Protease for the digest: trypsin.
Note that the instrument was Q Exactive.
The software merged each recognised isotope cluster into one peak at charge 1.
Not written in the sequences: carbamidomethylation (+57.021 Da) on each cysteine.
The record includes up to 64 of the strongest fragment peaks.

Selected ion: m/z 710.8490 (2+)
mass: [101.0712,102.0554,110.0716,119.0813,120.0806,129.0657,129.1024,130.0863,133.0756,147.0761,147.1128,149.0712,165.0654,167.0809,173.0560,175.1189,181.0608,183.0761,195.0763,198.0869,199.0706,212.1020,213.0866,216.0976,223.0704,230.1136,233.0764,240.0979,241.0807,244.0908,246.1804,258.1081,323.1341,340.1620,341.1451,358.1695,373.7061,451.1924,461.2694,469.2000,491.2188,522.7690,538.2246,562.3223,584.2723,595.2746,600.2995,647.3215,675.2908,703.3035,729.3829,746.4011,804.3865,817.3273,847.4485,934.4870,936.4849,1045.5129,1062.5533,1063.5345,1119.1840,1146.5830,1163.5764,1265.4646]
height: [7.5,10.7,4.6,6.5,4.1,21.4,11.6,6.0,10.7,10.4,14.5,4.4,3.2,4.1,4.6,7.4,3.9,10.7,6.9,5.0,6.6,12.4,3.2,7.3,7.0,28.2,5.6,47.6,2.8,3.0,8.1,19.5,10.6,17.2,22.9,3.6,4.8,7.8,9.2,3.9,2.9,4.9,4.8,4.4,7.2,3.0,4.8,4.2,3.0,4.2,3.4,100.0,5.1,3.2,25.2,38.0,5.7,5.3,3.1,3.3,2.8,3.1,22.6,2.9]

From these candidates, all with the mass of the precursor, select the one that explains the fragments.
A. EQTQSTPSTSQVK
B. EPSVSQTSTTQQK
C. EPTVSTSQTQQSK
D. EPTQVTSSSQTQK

Option A. Matched b and y ions by option: 12 for A, 1 for B, 1 for C and 1 for D.

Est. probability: 99%
Explained peaks:
101.0712 → immonium Q
102.0554 → a1
129.1024 → y1-H2O
130.0863 → y1-NH3
147.1128 → y1
198.0869 → int(QS-H2O)
216.0976 → int(QS)
230.1136 → a2
240.0979 → b2-H2O
241.0807 → b2-NH3
246.1804 → y2
258.1081 → b2
340.1620 → int(QTQ-H2O)
341.1451 → b3-H2O
358.1695 → int(QTQ)
373.7061 → y7²⁺
461.2694 → y4
469.2000 → b4-H2O
522.7690 → y10-H2O²⁺
562.3223 → y5
600.2995 → int(PSTSQV)
675.2908 → b6
729.3829 → y7-NH3
746.4011 → y7
847.4485 → y8
934.4870 → y9
1045.5129 → y10-NH3
1062.5533 → y10
1163.5764 → y11